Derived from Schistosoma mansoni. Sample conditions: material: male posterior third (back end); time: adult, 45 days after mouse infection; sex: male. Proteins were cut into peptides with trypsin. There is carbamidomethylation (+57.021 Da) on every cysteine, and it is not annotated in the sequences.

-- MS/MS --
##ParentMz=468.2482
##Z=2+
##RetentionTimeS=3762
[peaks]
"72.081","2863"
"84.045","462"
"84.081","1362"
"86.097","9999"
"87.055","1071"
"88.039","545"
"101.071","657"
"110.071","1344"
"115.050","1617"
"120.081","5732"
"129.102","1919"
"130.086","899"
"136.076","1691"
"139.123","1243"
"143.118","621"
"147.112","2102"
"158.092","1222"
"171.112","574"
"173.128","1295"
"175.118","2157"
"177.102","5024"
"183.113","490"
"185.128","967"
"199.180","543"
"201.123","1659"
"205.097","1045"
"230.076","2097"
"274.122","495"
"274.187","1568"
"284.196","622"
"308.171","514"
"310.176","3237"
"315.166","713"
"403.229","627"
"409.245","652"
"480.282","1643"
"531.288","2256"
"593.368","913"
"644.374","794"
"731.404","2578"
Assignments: 175.118 -> y1, 274.187 -> y2, 403.229 -> y3, 531.288 -> y4, 644.374 -> y5, 731.404 -> y6, 205.097 -> b2, 158.092 -> y1-NH3, 274.122 -> b3-H2O, 177.102 -> a2, 173.128 -> int(SL-CO), 183.113 -> int(SL-H2O), 201.123 -> int(SL), 72.081 -> Imm-V, 84.045 -> Imm-E-H2O, 86.097 -> Imm-L/I, 101.071 -> Imm-Q, 120.081 -> Imm-F
Putative IDs:
1. GFSLQEVR, very strong
Calculated monoisotopic mass: 934.4872 Da
Share of listed intensity explained: 60%
Backbone bonds with an ion: 6 of 7
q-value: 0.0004
Precursor neutral mass: 934.482 Da